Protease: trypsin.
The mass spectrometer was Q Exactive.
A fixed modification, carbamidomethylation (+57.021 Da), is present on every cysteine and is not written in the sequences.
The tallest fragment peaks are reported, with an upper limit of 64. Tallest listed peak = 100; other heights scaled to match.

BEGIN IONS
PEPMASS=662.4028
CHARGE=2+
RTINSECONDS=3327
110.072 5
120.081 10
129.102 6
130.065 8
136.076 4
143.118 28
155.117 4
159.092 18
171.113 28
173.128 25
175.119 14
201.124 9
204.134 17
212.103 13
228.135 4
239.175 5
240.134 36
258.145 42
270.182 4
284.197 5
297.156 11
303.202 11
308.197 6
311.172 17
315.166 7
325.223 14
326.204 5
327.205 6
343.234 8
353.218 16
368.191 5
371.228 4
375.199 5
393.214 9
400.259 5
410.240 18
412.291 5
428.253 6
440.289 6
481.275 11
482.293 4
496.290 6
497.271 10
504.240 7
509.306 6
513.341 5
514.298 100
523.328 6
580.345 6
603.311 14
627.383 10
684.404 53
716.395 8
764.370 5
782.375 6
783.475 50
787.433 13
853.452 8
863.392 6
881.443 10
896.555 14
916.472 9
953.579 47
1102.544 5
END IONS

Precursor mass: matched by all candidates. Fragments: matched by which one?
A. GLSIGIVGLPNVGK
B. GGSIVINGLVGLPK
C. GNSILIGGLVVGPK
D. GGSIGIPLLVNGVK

GLSIGIVGLPNVGK, listed as A. Matched b and y ions by option: 12 for A, 2 for B, 1 for C and 2 for D.

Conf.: 99%
Peak labels: y2 (204.134) | y3 (303.202) | y5 (514.298) | y6 (627.383) | y7 (684.404) | y8 (783.475) | y9 (896.555) | y10 (953.579) | b2 (171.113) | b3 (258.145) | b4 (371.228) | b5 (428.253) | y1-H2O (129.102) | y5-NH3 (497.271) | b3-H2O (240.134) | b4-H2O (353.218) | b5-H2O (410.240) | b6-H2O (523.328) | a2 (143.118) | a4 (343.234) | internal LS-CO (173.128) | internal LS (201.124) | internal PN (212.103) | internal GIV (270.182) | internal IGI (284.197) | internal PNV (311.172) | internal GIVG (327.205) | internal PNVG (368.191)